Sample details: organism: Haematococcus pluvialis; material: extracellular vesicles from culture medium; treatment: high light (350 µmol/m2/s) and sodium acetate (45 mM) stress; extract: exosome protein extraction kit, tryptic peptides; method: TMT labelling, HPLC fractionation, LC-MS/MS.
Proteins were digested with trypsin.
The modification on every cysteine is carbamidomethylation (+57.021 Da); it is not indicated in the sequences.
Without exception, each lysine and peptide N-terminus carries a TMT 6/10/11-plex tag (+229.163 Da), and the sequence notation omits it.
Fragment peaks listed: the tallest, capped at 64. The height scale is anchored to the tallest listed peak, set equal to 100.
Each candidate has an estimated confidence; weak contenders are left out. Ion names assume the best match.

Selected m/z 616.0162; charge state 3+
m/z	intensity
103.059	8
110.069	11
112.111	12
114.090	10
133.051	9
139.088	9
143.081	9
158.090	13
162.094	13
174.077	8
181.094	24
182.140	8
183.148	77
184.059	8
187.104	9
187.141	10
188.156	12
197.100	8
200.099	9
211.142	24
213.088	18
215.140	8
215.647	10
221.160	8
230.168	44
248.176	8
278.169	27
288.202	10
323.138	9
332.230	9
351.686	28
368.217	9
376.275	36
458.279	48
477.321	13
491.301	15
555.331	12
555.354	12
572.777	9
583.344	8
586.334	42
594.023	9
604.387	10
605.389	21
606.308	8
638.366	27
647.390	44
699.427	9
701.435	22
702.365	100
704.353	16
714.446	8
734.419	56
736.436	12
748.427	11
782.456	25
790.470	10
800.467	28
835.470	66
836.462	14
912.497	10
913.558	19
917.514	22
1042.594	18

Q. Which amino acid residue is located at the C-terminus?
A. Lysine, K.

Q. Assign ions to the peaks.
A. y1 +K at 376.275, y2 +D at 491.301, y4 +GV at 647.390, y5 +S at 734.419, y6 +T at 835.470, b2 +DI at 458.279, b3 +P at 555.331, b4 +M[+15.9949] at 702.365, b6 +PL at 912.497, y7-NH3 at 917.514, b4-CH4SO at 638.366, whole tag at 230.168

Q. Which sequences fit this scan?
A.
1) DIPM[+15.9949]PLVTSGVDK: very strong

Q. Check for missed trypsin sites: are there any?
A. None present.

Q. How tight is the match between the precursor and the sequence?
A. The theoretical m/z is 616.0181, which gives an error of -3.0 ppm.